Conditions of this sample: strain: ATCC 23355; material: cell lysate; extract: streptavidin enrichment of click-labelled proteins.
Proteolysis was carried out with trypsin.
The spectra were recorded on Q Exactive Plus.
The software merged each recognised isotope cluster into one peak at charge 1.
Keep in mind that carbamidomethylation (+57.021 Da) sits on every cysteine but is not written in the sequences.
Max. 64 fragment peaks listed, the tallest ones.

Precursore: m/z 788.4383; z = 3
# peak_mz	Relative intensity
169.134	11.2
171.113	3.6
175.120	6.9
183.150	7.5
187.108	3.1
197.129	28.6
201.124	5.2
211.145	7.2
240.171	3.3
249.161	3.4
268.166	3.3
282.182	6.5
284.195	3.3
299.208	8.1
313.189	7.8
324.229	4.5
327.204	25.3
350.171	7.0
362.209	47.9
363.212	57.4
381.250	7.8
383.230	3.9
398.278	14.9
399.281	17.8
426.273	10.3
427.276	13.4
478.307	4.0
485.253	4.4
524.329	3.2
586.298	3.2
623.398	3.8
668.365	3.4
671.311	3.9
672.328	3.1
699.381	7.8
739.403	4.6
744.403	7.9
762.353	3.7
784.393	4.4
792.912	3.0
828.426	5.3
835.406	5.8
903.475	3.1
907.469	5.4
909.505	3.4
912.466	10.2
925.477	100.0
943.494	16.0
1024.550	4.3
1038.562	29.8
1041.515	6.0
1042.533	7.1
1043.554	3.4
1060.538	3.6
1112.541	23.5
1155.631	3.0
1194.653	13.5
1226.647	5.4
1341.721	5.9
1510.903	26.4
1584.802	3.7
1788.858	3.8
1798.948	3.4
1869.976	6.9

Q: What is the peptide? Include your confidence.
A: IGIPLATIGDAFGVLPEGHSLSAK [confident]

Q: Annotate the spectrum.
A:
* 171.113 = b2
* 201.124 = y2-NH3
* 268.166 = internal-GIP
* 282.182 = internal-PLA
* 284.195 = b3
* 324.229 = internal-IPL
* 381.250 = b4
* 383.230 = internal-PLAT
* 699.381 = y7
* 784.393 = y16-NH3++
* 792.912 = y16++
* 828.426 = y8
* 907.469 = y9-H2O
* 925.477 = y9
* 1038.562 = y10
* 1194.653 = y12
* 1341.721 = y13
* 1584.802 = y16
* 1798.948 = y18
* 1869.976 = y19

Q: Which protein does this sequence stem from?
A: Redox-sensitive transcriptional activator SoxR (TUM16652_33010, A0ABD0BT82), residues 66 to 89; the same sequence is also encoded elsewhere (other genes: 1).